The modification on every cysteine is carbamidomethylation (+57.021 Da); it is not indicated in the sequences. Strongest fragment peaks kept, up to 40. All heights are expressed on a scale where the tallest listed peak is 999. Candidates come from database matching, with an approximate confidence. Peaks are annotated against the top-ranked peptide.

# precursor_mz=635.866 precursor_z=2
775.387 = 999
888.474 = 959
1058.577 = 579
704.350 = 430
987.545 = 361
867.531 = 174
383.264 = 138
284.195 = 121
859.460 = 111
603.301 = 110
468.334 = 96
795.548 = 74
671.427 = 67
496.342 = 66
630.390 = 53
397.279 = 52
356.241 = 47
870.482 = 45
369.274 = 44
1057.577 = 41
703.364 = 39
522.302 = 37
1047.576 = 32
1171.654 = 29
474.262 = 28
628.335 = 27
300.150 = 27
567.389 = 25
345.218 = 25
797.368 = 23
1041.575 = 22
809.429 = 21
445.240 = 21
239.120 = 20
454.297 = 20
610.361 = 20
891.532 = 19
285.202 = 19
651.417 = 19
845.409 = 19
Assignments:
284.195 b3
300.150 int(EGL)
345.218 y3
383.264 b4
397.279 int(LAVL)
474.262 y4
496.342 b5
567.389 b6
603.301 y5
704.350 y6
775.387 y7
870.482 y8-H2O
888.474 y8
987.545 y9
1041.575 y10-NH3
1058.577 y10
1171.654 y11
Likeliest peptide: VLAVLATEEGLR
Assignment confidence: very high
Mods: none
Chemical formula: C56H99N15O18
Theoretical neutral mass: 1269.7293 Da
Bond coverage: 9 of 11
Organism: Periconia digitata

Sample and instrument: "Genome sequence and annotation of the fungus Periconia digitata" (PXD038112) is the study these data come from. Source organism: Periconia digitata. Experimental condition: strain: Y3 (CNCM I-4278); material: mycelium. Digestion of the proteins employed trypsin. The instrument used was timsTOF Pro.